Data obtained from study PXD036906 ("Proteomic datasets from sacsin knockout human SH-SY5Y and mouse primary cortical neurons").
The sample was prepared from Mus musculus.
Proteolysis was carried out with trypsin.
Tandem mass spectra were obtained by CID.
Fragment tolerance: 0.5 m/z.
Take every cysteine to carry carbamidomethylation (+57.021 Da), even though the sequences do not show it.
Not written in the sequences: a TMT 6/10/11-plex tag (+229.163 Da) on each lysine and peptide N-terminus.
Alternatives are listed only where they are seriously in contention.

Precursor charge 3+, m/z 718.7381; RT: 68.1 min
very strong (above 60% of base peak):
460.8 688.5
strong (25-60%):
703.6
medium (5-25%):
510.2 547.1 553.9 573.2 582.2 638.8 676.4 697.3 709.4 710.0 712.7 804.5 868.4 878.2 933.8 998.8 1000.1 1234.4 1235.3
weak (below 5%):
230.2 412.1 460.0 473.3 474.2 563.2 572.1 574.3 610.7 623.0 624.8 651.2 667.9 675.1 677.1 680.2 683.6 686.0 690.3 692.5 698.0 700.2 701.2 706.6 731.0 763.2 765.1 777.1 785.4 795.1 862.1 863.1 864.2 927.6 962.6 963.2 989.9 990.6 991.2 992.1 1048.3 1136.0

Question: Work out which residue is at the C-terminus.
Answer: Arginine, i.e. R.

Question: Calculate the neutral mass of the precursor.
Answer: Computed: 2153.192 Da. Method: (m/z − 1.00728) × 3.

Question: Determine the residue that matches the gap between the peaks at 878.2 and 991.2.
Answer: The gap is 113.0, which matches leucine or isoleucine (L/I), residue mass 113.1.

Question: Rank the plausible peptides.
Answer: AKFDVSGLTTEQMLR - 99%

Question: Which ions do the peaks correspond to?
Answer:
b4++ 460.8
y4+ 547.1
b6++ 553.9
b7++ 582.2
b8++ 638.8
precursor-H2O+++ 712.7
y6+ 777.1
b11++ 804.5
b12++ 868.4
y7+ 878.2
y14++ 927.6
b13++ 933.8
b14++ 990.6
y8+ 991.2
y8+ iso1 992.1
y9+ 1048.3
y11+ 1234.4
y11+ iso1 1235.3

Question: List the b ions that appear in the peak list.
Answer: b4, b6, b7, b8, b11, b12, b13 and b14.

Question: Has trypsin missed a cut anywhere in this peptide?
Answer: n = 1; after K2.

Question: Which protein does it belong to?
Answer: Exopolyphosphatase PRUNE1 (Prune1, Q8BIW1), residues 221 to 235.

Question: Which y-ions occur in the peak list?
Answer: y4, y6, y7, y8, y9, y11 and y14.